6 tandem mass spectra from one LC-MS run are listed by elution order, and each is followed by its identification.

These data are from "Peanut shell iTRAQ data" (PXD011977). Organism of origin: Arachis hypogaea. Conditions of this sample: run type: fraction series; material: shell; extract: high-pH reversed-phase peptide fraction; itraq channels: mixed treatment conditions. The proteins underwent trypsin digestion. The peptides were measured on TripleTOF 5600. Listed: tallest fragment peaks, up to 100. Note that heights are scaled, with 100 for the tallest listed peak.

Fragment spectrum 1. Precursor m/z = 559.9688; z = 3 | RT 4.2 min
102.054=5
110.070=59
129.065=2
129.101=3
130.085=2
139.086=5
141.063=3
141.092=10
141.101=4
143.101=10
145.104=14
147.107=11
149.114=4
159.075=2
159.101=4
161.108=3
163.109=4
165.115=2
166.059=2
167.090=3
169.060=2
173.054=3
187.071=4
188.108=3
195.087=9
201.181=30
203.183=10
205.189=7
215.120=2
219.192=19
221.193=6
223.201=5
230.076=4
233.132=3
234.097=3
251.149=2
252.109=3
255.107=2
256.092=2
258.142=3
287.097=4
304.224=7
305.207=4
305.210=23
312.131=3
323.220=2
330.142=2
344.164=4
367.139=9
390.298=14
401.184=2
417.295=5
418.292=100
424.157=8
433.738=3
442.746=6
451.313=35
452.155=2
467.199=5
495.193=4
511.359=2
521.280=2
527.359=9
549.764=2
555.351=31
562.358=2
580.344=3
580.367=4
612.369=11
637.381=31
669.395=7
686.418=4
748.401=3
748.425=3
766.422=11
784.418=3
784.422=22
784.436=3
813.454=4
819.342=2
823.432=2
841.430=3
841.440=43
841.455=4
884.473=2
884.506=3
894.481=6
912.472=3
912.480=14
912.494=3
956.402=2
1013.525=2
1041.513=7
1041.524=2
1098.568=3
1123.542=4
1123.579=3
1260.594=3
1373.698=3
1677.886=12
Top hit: [iTRAQ8plex]-IHGGDGAEGEK[iTRAQ8plex], probability 99%
Chemical formula: C57[13C]14H116N20[15N]2O24
Neutral mass: 1676.885 Da
Fragment annotation:
ion	m/z
imm. E	102.054
imm. H	110.070
int. GA	129.065
int. EG-28	159.075
int. HG-28	167.090
int. EG-18	169.060
int. GD	173.054
int. EG	187.071
int. HG	195.087
int. GGD	230.076
int. HGG	252.109
int. GGDG	287.097
whole tag	305.210
a1	390.298
b1	418.292
y1	451.313
a2	527.359
b9(2+)	549.764
b2	555.351
y2-18	562.358
y2	580.367
b3	612.369
y3	637.381
b4	669.395
y4-18	748.425
y4	766.422
b5	784.422
b6-18	823.432
b6	841.440
y6	894.481
b7	912.480
a8	1013.525
b8	1041.524
y9	1123.542
y10	1260.594
prec	1677.886

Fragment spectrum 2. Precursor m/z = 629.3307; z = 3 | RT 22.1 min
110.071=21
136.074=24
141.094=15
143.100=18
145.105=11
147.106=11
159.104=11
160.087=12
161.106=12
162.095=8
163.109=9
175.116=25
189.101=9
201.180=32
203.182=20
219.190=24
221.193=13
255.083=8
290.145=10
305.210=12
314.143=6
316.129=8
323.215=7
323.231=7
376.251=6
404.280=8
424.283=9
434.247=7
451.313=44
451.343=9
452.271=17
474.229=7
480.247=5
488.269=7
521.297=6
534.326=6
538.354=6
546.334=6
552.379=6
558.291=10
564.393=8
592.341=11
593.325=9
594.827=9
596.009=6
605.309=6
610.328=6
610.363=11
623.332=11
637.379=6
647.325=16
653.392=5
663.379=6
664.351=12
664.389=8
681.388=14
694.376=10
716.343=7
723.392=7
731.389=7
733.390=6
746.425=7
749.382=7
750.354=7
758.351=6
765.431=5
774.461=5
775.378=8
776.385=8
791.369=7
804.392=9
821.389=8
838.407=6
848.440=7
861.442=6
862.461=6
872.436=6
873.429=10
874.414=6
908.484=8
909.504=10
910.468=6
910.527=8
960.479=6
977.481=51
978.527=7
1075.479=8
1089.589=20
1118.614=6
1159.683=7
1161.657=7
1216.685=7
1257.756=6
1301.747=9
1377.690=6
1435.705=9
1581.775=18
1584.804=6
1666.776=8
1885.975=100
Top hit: [iTRAQ8plex]-FGTALDSPEAFRDR, probability 99%
Chemical formula: C76[13C]7H128N23[15N]O26
Neutral mass: 1884.970 Da
Fragment annotation:
ion	m/z
y1	175.116
y2	290.145
a1	424.283
y8-18(2+)	480.247
b3-18	592.341
y4	593.325
prec-18(3+)	623.332
y5-17	647.325
a4	653.392
b4-18	663.379
y5	664.351
b4	681.388
y6-18	775.378
y6-18 isotope	776.385
y7-18	872.436
y7-17	873.429
b6	909.504
y8	977.481
b7-18	978.527
y9-17	1075.479
y12	1377.690
prec	1885.975

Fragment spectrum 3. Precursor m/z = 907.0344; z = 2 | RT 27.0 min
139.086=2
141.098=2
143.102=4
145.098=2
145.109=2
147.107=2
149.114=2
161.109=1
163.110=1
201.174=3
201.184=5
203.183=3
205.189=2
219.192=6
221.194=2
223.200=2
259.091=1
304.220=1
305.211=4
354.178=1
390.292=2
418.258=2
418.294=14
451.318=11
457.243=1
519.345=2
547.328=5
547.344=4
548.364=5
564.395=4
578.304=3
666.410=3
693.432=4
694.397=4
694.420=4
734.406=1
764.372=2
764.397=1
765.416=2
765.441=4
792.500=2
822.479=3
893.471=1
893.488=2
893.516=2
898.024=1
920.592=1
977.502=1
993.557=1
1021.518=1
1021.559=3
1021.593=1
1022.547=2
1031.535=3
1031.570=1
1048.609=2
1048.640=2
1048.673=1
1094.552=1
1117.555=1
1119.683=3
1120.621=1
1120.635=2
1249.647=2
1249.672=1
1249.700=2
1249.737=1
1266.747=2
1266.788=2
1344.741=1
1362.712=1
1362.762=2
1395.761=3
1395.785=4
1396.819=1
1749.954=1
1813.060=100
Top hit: [iTRAQ8plex]-IEFAGAQVEIK[iTRAQ8plex], probability 99%
Chemical formula: C69[13C]14H137N19[15N]2O23
Neutral mass: 1812.054 Da
Fragment annotation:
ion	m/z
whole tag	305.211
b1	418.294
y1	451.318
a2	519.345
b2	547.344
y2	564.395
a3	666.410
y3	693.432
b3	694.397
b4	765.441
y4	792.500
b5	822.479
b6	893.516
prec-18(2+)	898.024
b7	1021.559
y7	1048.640
y8	1119.683
b8	1120.635
b9	1249.672
y9-17	1249.700
y9	1266.747
b10-18	1344.741
b10	1362.762
y10	1395.785
prec	1813.060

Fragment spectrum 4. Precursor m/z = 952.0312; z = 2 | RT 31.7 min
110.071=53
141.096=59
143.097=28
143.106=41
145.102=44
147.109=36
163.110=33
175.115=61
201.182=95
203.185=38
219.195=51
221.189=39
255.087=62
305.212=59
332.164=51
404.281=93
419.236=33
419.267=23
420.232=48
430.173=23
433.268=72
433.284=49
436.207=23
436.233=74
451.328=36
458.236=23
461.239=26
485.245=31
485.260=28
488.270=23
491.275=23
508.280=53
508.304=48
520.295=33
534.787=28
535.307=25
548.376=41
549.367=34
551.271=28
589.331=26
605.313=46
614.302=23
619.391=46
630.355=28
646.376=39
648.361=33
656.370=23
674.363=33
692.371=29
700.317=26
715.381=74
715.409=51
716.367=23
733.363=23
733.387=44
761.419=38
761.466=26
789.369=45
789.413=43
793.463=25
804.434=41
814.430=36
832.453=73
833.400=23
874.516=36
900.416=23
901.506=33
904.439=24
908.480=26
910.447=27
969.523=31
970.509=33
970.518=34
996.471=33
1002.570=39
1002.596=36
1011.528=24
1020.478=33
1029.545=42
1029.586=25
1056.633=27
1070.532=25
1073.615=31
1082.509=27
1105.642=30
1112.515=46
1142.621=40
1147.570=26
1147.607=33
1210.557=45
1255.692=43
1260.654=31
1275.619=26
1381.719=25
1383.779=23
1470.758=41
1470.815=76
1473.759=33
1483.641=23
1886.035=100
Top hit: [iTRAQ8plex]-QSGALLQALQQSAAGR, probability 90%
Chemical formula: C73[13C]7H139N26[15N]O26
Neutral mass: 1902.048 Da
Fragment annotation:
ion	m/z
y1	175.115
whole tag	305.212
b1	433.268
y5	461.239
b2	520.295
b4-18	630.355
b4	648.361
y14(2+)	692.371
b6	874.516
b7	1002.596
y10-18	1011.528
y10	1029.545
b8	1073.615
y11	1142.621
y12	1255.692
y14	1383.779
y15	1470.815

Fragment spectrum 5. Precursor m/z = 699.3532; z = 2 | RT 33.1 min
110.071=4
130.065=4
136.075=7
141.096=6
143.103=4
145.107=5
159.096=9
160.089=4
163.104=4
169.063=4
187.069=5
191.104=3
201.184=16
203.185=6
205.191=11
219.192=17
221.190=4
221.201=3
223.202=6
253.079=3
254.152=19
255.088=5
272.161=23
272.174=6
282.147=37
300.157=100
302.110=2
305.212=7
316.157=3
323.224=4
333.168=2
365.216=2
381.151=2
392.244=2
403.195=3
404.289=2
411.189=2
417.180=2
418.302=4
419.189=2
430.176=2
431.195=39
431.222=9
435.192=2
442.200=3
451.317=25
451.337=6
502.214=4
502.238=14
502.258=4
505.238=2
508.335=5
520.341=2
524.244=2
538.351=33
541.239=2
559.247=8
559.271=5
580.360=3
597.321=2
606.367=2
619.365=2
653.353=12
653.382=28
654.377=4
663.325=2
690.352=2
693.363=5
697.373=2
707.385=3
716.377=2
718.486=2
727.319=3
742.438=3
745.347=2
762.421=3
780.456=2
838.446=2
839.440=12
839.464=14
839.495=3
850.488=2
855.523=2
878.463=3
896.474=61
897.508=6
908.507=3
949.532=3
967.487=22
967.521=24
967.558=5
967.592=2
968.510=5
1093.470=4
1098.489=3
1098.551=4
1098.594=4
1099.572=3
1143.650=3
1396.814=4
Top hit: [Acetyl]-GSLMAGWDSK[iTRAQ8plex], probability 99%
Chemical formula: C54[13C]7H96N15[15N]O19S
Neutral mass: 1396.692 Da
Fragment annotation:
ion	m/z
b2-18	169.063
b2	187.069
a3	272.161
b3-18	282.147
b3	300.157
whole tag	305.212
int. AGWD	430.176
b4	431.195
y1	451.317
b5	502.238
y2-18	520.341
y2	538.351
b6-18	541.239
b6	559.247
y8-18(2+)	597.321
y3	653.382
prec-18(2+)	690.352
b7-18	727.319
b7	745.347
y4	839.464
y5-18	878.463
y5	896.474
y6	967.521
y7	1098.551

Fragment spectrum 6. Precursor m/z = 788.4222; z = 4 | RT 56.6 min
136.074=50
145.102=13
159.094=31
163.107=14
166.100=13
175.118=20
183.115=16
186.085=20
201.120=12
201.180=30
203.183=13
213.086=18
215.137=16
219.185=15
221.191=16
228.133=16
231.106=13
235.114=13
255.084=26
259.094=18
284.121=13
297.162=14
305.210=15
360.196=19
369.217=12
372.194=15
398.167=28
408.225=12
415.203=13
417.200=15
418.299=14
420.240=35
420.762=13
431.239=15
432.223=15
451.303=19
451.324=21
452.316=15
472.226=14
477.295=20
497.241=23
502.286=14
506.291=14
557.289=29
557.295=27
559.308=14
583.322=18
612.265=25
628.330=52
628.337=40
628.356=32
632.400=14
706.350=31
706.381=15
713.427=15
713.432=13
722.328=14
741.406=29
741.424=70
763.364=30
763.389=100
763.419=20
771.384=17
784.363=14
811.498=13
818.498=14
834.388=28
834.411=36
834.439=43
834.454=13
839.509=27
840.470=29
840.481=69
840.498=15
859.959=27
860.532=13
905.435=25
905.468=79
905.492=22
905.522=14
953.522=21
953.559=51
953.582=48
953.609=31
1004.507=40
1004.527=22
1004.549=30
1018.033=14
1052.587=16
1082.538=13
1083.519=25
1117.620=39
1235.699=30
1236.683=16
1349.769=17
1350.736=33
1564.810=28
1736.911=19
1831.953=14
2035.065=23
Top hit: [iTRAQ8plex]-NHAIVLPDANVDATLNALVAAGFGAAGQR, probability 90%
Chemical formula: C131[13C]7H224N41[15N]O42
Neutral mass: 3149.660 Da
Fragment annotation:
ion	m/z
y1	175.118
whole tag	305.210
y3	360.196
int. PDAN	398.167
y4	431.239
y12(2+)	559.308
int. PDANVD	612.265
y7	706.350
y8	763.389
y9	834.411
b5	839.509
b14-17(2+)	859.959
y10	905.468
y11	1004.527
y12	1117.620
b9	1235.699
b10	1349.769
b15-17	1831.953